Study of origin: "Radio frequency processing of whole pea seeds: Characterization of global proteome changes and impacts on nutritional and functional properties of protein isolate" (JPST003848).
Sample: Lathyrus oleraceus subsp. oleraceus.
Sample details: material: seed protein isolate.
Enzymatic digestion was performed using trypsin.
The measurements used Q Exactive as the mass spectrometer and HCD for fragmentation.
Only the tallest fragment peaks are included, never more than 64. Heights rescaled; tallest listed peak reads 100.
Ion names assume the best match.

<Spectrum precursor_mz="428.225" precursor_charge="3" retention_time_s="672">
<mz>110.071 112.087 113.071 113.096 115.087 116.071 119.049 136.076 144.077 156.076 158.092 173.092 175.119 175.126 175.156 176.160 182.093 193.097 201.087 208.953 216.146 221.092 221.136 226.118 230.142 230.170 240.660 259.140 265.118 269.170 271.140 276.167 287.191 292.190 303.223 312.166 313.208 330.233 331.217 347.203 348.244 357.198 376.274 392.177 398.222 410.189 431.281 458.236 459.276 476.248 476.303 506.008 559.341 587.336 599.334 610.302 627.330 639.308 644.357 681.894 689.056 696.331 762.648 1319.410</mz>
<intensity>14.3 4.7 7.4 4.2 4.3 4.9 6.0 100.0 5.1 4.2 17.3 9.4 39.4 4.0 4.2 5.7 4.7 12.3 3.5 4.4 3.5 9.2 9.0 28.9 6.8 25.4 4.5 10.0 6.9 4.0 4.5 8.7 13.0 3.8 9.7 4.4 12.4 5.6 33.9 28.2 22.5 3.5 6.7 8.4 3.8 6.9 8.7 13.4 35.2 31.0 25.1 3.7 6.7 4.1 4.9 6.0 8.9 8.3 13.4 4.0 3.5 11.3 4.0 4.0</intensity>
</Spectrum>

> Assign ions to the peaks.
136.076 [imm(Y)]; 175.119 [y1]; 459.276 [b2]; 331.217 [b1]; 476.248 [y4]; 347.203 [y3]; 230.170 [intact tag]; 158.092 [y1-NH3]; 458.236 [y4-H2O]; 644.357 [b4]; 193.097 [int GY-CO]; 696.331 [y6]; 259.140 [y2-NH3]; 303.223 [a1]; 173.092 [int AT]; 221.092 [int GY]; 627.330 [b4-NH3]; 276.167 [y2]; 431.281 [a2]; 639.308 [y5]; 559.341 [a3]; 112.087 [imm(R-NH3)]; 587.336 [b3]; 201.087 [int EA]

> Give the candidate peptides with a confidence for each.
[TMT6plex]-TQQGYEATR [99%]

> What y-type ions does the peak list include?
y1, y2, y3, y4, y5 and y6.